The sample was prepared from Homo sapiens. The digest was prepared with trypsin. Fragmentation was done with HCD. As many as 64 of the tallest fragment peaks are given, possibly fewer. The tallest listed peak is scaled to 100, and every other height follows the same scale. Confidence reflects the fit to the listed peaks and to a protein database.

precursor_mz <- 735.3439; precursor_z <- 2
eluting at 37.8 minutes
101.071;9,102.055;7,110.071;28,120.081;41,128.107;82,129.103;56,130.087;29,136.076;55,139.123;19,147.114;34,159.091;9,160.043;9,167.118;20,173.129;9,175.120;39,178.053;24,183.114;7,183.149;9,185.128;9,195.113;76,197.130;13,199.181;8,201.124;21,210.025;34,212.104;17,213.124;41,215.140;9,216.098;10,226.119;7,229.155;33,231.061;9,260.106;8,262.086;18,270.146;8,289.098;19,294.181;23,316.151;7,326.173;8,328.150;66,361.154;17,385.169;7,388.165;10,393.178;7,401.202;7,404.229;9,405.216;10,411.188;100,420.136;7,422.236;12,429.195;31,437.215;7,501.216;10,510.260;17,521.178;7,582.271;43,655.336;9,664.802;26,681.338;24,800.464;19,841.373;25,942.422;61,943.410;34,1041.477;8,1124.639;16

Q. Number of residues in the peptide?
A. The peptide is 12 residues long.

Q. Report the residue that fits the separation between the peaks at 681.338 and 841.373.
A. That is a gap of 160.035, so it matches cysteine (C) with carbamidomethylation (residue mass 160.031).

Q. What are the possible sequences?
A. [+42.0106]-IGDTVTC[+57.0215]VC[+57.0215]QFK 0.99

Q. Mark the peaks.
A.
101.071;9 immonium Q,102.055;7 ?,110.071;28 ?,120.081;41 immonium F,128.107;82 a1,129.103;56 y1-H2O,130.087;29 y1-NH3,136.076;55 ?,139.123;19 ?,147.114;34 y1,159.091;9 ?,160.043;9 ?,167.118;20 ?,173.129;9 int TV-CO,175.120;39 ?,178.053;24 ?,183.114;7 int TV-H2O,183.149;9 ?,185.128;9 a2,195.113;76 b2-H2O,197.130;13 ?,199.181;8 ?,201.124;21 int TV,210.025;34 ?,212.104;17 ?,213.124;41 b2,215.140;9 ?,216.098;10 ?,226.119;7 ?,229.155;33 ?,231.061;9 ?,260.106;8 int C[+57.0215]V,262.086;18 int TC[+57.0215],270.146;8 ?,289.098;19 int C[+57.0215]Q,294.181;23 y2,316.151;7 int DTV,326.173;8 ?,328.150;66 b3,361.154;17 int VTC[+57.0215],385.169;7 ?,388.165;10 int VC[+57.0215]Q,393.178;7 ?,401.202;7 a4,404.229;9 y3-H2O,405.216;10 y3-NH3,411.188;100 b4-H2O,420.136;7 int C[+57.0215]VC[+57.0215],422.236;12 y3,429.195;31 b4,437.215;7 ?,501.216;10 ?,510.260;17 b5-H2O,521.178;7 ?,582.271;43 y4,655.336;9 ?,664.802;26 ?,681.338;24 y5,800.464;19 ?,841.373;25 y6,942.422;61 y7,943.410;34 ?,1041.477;8 y8,1124.639;16 ?